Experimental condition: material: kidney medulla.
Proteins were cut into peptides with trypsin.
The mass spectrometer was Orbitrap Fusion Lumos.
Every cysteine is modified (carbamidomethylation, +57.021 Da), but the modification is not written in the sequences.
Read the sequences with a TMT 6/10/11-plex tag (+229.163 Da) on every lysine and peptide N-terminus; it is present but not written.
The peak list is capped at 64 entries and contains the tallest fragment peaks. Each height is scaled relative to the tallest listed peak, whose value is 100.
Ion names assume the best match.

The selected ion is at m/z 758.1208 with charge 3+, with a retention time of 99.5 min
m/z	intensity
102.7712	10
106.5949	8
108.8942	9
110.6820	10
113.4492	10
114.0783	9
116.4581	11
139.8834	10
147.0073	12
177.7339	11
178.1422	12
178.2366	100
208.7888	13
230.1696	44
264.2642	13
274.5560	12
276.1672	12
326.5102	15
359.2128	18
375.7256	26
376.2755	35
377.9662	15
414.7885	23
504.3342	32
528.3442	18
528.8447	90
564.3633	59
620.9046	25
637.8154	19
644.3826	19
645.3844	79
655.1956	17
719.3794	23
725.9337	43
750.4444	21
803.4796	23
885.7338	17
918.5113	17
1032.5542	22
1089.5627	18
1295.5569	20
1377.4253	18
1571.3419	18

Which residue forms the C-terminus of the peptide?
It is lysine (K).

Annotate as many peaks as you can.
376.2755 [y1 +K]; 504.3342 [y2 +Q]; 803.4796 [y5 +GEL]; 918.5113 [y6 +D]; 1032.5542 [y7 +N]; 414.7885 [b4²⁺]; 528.8447 [b6²⁺ +ID]; 564.3633 [b7²⁺ +A]; 620.9046 [b8²⁺ +L]; 230.1696 [tag ion]

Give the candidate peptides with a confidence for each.
  KVAAIDALNDGELQK, near certain, 99%

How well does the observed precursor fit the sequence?
The deviation from the calculated m/z of 758.1208 is 0.0 ppm.

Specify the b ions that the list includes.
b4, b6, b7 and b8.

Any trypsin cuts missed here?
1 missed, following K1.

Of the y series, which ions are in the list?
y1, y2, y5, y6 and y7.